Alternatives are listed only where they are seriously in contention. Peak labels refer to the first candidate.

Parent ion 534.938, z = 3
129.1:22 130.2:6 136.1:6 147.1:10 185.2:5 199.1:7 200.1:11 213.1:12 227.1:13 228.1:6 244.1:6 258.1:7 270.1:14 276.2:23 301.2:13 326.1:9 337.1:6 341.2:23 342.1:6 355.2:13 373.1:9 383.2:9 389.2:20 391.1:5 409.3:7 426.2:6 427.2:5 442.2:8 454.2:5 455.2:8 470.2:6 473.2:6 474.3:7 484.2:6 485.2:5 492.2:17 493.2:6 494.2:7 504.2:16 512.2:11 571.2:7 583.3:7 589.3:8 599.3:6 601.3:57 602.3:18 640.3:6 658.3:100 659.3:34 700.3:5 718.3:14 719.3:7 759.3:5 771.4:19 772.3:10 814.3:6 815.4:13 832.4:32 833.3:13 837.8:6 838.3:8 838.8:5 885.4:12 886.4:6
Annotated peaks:
147.1	y1 +K
389.2	y3 +LE
504.2	y4 +D
601.3	y5 +P
301.2	y5++
658.3	y6 +G
771.4	y7 +L
885.4	y8 +N
492.2	b4
589.3	b5 +P
718.3	b6 +E
832.4	b7 +N
473.2	b8++ +L
129.1	y1-H2O
583.3	y5-H2O
640.3	y6-H2O
474.3	b4-H2O
571.2	b5-H2O
700.3	b6-H2O
814.3	b7-H2O
815.4	b7-NH3
276.2	y2 or b2
493.2	b4 iso1
602.3	y5 iso1
659.3	y6 iso1
772.3	y7 iso1
833.3	b7 iso1
886.4	y8 iso1
Hits: {"FKSEPENLGPDLEK": "99%"}
Calculated mass: 1601.7937 Da; Intensity explained: 64%; Cleavages seen: 9 of 13; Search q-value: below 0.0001; Protein match: Probable cytosol aminopeptidase (pepA, Q11A96); Protein positions: 147-160; Stretches of unproven order: F1-E4, L12-E13

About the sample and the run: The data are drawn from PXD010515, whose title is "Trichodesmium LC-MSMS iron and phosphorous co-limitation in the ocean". Sampled organism(s): Trichodesmium erythraeum IMS101. Protease for the digest: trypsin. The mass spectrometer was Orbitrap Fusion. Fragment m/z values are accurate only to about 0.5.